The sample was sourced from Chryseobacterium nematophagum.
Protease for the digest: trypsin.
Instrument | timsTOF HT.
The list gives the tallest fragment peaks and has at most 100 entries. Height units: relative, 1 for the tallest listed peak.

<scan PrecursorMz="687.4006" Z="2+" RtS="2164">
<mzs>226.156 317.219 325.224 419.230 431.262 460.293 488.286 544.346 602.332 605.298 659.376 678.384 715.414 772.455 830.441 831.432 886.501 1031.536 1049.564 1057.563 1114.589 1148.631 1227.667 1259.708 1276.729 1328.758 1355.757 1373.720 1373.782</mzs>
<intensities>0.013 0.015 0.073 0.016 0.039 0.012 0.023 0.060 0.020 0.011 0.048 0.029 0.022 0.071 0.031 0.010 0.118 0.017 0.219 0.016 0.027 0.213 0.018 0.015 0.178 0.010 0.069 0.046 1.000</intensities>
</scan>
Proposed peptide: PKVYNLDINGLK
Match confidence: secure, 99%
Modifications: none; Chemical formula: C63H104N16O18; Calculated mass: 1372.7715 Da; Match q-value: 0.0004; Observed mass: 1372.787 Da; Peptide ends: one end was not made by the enzyme
Marked peaks: {"parent": 1373.78, "y9": 1049.56, "y10": 1148.63, "y11": 1276.73, "y8": 886.50, "b3": 325.22, "y7": 772.46, "y5": 544.35, "y6": 659.38, "y4": 431.26, "b7": 830.44, "parent-H2O^2+": 678.38, "b10": 1114.59, "b4": 488.29, "b6": 715.41, "b5": 602.33, "b11": 1227.67, "b9": 1057.56, "y11-NH3": 1259.71, "y3": 317.22, "b2": 226.16, "a4": 460.29}